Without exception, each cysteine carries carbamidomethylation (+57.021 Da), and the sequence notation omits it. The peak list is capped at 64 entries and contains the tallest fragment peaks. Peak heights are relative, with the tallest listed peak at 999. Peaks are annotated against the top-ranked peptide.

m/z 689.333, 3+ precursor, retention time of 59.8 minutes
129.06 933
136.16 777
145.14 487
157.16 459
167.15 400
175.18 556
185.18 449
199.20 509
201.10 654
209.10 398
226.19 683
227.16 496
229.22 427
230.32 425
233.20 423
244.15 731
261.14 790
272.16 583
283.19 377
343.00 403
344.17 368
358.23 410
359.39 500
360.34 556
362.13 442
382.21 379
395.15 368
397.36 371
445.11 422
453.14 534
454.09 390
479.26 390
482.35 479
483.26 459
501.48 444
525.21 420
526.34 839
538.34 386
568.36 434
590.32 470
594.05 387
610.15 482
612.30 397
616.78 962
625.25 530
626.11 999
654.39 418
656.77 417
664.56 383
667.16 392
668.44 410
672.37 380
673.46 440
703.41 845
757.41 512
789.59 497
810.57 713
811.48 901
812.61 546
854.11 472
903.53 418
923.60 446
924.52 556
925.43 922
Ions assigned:
y2: 261.14
y3: 360.34
y5: 590.32
y6: 703.41
y8: 903.53
b2: 145.14
b6: 453.14
b16^2: 789.59
b17^2: 854.11
y1-H2O: 129.06
Top candidate: SGGGGDIHQGFQSLLTEVNK, carrying a sodium ion in place of a proton (+21.982 Da) at an undetermined site
How sure: high
Next best: -
From protein: Serpin B6 (SERPINB6, P35237)

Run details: Organism: Homo sapiens. Experimental condition: run type: fraction series; strain: HCCLM3; material: cultured cells; health: hepatocellular carcinoma; medium: DMEM with 10% fetal bovine serum; extract: whole-cell lysate tryptic peptides, high-pH reversed-phase fractionated; fraction: 5. The proteins underwent trypsin digestion. MS/MS on Q Exactive HF, fragmentation by HCD. The fragment scans are low resolution (about ±0.5 m/z).